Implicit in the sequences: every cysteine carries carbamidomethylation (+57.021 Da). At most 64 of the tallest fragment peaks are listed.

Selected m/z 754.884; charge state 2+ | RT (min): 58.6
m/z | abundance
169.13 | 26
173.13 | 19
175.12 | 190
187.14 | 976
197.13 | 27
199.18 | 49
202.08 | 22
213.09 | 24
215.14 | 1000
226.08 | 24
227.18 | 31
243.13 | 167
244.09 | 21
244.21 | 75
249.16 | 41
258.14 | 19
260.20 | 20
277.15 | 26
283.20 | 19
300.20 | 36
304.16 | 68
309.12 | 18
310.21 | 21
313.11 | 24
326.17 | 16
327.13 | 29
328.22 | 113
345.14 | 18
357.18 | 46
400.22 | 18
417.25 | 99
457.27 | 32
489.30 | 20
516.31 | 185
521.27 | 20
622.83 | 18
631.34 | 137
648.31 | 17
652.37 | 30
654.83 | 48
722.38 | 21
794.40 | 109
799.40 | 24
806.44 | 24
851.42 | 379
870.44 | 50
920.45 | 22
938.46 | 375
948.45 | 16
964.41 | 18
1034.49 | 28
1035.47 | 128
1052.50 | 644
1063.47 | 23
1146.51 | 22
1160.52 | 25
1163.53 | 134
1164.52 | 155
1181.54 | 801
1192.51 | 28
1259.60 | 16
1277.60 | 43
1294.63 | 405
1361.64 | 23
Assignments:
ion	m/z
y1+ +R	175.12
y2+ +E	304.16
y3+ +I	417.25
y4+ +V	516.31
y5+ +D	631.34
y6+ +Y	794.40
y7+ +G	851.42
y8+ +S	938.46
y9+ +N	1052.50
y10+ +E	1181.54
y11+ +I	1294.63
b2+ +TL	215.14
b3+ +I	328.22
b4+ +E	457.27
y3-NH3+	400.22
y8-H2O+	920.45
y9-H2O+	1034.49
y9-NH3+	1035.47
y10-H2O+	1163.53
y10-NH3+	1164.52
y11-NH3+	1277.60
b2-H2O+	197.13
b3-H2O+	310.21
a2+	187.14
int LI-CO	199.18
int NS	202.08
int EN-H2O	226.08
int LI	227.18
int IE	243.13
int EN	244.09
int IEN	357.18
First choice: TLIENSGYDVIER
Conf.: confident
Mods: none
Elemental formula: C65H105N17O24
Bond coverage: 11 of 12
Observed mass: 1507.753 Da
Residues the ladder does not order: T1-L2

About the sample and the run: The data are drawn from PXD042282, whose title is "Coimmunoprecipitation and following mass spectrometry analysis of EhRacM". Taxonomy: Entamoeba histolytica HM-1:IMSS. Sample conditions: strain: HM-1:IMSS; material: trophozoites; genotype: HA-EhRacM overexpression; treatment: DSP crosslinking; medium: BIS medium; extract: anti-HA co-immunoprecipitation eluate. The protease used was trypsin. Tandem mass spectra were obtained on Orbitrap Fusion Lumos.